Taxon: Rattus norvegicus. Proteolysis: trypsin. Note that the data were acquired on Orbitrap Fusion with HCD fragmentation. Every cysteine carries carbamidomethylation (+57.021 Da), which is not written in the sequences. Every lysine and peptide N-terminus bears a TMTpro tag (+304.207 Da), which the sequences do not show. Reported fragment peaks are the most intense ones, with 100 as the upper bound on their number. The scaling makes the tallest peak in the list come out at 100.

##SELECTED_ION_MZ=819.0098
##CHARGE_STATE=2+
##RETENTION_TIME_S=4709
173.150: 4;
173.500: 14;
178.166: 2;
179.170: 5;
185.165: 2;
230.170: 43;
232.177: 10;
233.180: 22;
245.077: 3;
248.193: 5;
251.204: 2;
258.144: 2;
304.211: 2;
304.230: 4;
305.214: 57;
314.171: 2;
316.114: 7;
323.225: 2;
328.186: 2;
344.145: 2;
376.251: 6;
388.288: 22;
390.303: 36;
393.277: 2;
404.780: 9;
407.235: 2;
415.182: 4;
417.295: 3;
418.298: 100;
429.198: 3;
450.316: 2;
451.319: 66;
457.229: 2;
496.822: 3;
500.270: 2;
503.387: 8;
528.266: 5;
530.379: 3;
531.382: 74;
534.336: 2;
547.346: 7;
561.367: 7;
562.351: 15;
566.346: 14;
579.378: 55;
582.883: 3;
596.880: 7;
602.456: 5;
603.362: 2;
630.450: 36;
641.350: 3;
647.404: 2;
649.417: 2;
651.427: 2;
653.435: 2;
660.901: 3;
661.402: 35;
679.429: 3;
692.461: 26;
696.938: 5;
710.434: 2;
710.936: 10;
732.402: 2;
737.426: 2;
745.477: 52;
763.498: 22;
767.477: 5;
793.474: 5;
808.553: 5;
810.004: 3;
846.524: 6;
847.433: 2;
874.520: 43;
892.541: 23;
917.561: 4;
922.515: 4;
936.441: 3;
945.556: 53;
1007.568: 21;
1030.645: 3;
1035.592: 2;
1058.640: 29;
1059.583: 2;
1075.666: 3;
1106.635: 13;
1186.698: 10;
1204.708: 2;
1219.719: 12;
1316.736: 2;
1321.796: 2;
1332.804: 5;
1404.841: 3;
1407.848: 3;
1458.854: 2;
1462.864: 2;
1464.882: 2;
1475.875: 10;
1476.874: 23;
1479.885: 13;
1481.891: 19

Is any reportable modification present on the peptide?
None.

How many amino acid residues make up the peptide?
A total of 9 residues.

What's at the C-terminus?
Residue: lysine (K).

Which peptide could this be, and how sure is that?
LLVDEAIQK
Est. probability: 99%
Competing matches: -

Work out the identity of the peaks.
245.08 is internal DE | 305.21 is whole tag | 314.17 is internal EAI | 316.11 is internal DEA | 328.19 is internal LVD | 344.15 is internal VDE | 390.30 is a1 | 415.18 is internal VDEA | 418.30 is b1 | 429.20 is internal DEAI | 451.32 is y1 | 457.23 is internal LVDE | 503.39 is a2 | 531.38 is b2 | 561.37 is y2-H2O | 562.35 is y2-NH3 | 579.38 is y2 | 602.46 is a3 | 630.45 is b3 | 692.46 is y3 | 745.48 is b4 | 763.50 is y4 | 810.00 is precursor-H2O²⁺ | 846.52 is a5 | 874.52 is b5 | 892.54 is y5 | 917.56 is a6 | 945.56 is b6 | 1007.57 is y6 | 1030.65 is a7 | 1058.64 is b7 | 1106.64 is y7 | 1186.70 is b8 | 1219.72 is y8